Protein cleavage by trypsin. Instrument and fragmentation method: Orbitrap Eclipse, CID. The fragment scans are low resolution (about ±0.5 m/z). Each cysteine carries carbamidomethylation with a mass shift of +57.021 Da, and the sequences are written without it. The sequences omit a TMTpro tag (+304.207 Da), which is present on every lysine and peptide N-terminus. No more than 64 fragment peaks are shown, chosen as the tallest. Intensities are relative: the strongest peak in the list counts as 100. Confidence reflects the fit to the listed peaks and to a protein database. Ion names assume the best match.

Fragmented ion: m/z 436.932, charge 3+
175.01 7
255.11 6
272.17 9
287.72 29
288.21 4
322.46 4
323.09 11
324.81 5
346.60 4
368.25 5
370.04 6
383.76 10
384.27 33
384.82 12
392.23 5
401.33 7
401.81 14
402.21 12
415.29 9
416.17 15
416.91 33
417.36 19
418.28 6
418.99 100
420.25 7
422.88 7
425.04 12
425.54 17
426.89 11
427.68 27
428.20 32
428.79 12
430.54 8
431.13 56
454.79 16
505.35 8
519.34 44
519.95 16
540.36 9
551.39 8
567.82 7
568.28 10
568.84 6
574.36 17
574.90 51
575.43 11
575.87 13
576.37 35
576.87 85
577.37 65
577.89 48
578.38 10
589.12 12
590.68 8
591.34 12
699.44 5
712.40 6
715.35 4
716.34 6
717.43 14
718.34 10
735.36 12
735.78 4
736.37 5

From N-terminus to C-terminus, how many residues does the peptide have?
It contains 9 residues.

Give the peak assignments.
y1 = 175.01 | y2 = 272.17 | y5 = 551.39 | y7 = 735.36 | y7²⁺ = 368.25 | b2 = 574.36 | b2²⁺ = 287.72 | b5²⁺ = 415.29 | b7²⁺ = 519.34 | b8²⁺ = 568.28 | y2-NH3 = 255.11 | y3-NH3 = 392.23 | parent-H2O³⁺ = 431.13

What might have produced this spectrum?
IRPSAAHPR
Probability correct: 98%

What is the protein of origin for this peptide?
Homogentisate 1,2-dioxygenase (hmgA, A0A291Q4I3), residues 74 to 82.

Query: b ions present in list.
b2, b5, b7 and b8.

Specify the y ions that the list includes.
y1, y2, y5 and y7.

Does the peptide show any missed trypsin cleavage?
No missed sites.